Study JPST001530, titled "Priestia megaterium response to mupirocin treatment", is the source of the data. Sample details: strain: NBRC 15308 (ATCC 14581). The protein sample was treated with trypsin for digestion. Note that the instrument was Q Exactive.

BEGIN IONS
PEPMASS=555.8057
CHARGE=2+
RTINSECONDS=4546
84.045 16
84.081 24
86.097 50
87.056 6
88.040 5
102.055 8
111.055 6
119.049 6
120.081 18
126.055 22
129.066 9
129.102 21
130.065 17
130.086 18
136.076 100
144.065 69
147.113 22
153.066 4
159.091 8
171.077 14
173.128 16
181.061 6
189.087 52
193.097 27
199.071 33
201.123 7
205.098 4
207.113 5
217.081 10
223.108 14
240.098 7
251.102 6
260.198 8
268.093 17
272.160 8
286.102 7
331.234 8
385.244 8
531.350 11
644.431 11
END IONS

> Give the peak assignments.
147.113 -> y1 +K; 260.198 -> y2 +I; 331.234 -> y3 +A; 531.350 -> y5 +SL; 644.431 -> y6 +L; 217.081 -> b2 +DT; 129.102 -> y1-H2O; 130.086 -> y1-NH3; 199.071 -> b2-H2O; 286.102 -> b3-H2O; 88.040 -> a1; 189.087 -> a2; 173.128 -> internal LS-CO; 201.123 -> internal LS; 223.108 -> internal SY-CO; 251.102 -> internal SY; 272.160 -> internal SLA; 385.244 -> internal LSLA; 84.081 -> imm(K-NH3); 86.097 -> imm(L/I); 136.076 -> imm(Y)

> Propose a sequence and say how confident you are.
DTSYLSLAIK
ID confidence: confident, 99%

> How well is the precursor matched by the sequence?
Against the calculated m/z of 555.8057, the error is 0.0 ppm.

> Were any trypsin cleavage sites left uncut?
No site was missed.

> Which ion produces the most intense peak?
The peak at m/z 136.076 is imm(Y): the immonium ion of tyrosine.